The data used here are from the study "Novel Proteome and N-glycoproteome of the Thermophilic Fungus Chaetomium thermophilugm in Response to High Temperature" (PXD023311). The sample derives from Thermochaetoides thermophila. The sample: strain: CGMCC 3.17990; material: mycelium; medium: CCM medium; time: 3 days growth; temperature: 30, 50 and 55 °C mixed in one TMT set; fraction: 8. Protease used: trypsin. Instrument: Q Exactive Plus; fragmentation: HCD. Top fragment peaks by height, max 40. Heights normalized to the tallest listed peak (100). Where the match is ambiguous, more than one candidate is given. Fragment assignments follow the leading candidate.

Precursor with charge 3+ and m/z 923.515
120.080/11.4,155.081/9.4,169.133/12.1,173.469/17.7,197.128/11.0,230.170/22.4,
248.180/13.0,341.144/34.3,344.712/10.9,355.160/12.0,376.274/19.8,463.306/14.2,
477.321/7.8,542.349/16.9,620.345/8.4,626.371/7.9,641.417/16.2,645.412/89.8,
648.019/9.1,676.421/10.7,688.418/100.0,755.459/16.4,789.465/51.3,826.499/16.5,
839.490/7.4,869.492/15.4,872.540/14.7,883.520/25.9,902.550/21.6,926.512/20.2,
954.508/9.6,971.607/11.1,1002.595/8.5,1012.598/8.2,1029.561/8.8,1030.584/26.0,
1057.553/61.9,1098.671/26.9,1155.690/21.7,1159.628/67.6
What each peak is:
| m/z | ion |
|---|---|
| 376.27 | y1 +K[TMT6plex] |
| 477.32 | y2 +T |
| 645.41 | y4 +PA |
| 872.54 | y6 +NI |
| 971.61 | y7 +V |
| 626.37 | b4 |
| 869.49 | b7 +SGV |
| 926.51 | b8 +G |
| 1057.55 | b9 +M |
| 1029.56 | a9 |
| 355.16 | int(PEQ) |
| 230.17 | cleaved tag |
Top hit: [TMT6plex]-DAPISGVGMPEQSLSVVNIPATK[TMT6plex] (prob. 0.90)
Chemical formula: C116[13C]8H208N28[15N]2O38S
Share of listed intensity explained: 33%
Cleavages seen: 9 of 22
Protein match: Uncharacterized protein (CTHT_0072760, G0SG01)
Organism: Chaetomium thermophilum
Probably co-isolated: [TMT6plex]-ALQVNAGFEPGADLGPVITPQSK[TMT6plex] [z=3] - y2 463.31, b3 542.35, b4 641.42, y4 688.42, b5 755.46, y5 789.47, b6 826.50, b7 883.52, y6 902.55, b8 1030.58, y8 1098.67, y9 1155.69, b9 1159.63